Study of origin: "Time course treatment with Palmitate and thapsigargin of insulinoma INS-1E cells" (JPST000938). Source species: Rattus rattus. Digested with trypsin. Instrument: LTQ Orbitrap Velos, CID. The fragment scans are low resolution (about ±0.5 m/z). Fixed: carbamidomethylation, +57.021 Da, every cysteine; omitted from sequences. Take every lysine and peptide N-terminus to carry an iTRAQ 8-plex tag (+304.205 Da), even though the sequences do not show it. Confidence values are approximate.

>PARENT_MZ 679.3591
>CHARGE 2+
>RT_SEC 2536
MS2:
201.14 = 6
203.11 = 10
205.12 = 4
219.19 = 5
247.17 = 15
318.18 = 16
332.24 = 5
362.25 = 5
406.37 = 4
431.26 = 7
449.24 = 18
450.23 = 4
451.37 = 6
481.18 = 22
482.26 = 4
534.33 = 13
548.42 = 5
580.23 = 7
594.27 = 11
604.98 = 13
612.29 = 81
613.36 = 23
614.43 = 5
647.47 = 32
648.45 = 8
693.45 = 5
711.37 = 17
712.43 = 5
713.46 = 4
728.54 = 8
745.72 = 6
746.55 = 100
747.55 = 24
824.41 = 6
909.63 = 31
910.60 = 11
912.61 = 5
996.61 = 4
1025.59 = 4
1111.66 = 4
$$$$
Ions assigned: 746.55 -> b4, 612.29 -> y5, 647.47 -> b3, 909.63 -> b5, 747.55 -> b4 isotope, 613.36 -> y5 isotope, 449.24 -> y4, 711.37 -> y6, 247.17 -> y2, 534.33 -> b2, 910.60 -> b5 isotope, 594.27 -> y5-H2O, 728.54 -> b4-H2O, 648.45 -> b3 isotope, 431.26 -> y4-H2O, 824.41 -> y7, 362.25 -> y3, 712.43 -> y6 isotope, 693.45 -> y6-H2O, 1111.66 -> b7, 450.23 -> y4 isotope, 996.61 -> b6, 406.37 -> b1
Shortlist: {"TQIVYSDDL": "99%"}
Mods: only the fixed ones
Molecular formula: C53[13C]7H96N13[15N]O21
Theoretical neutral mass: 1356.7080 Da
Precursor mass error: -3.2 ppm
Share of listed intensity explained: 77%
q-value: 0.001
Protein match: Negative elongation factor E (Nelfe, A0A8J8XR86)
Residues whose order the peaks leave open: D8-L9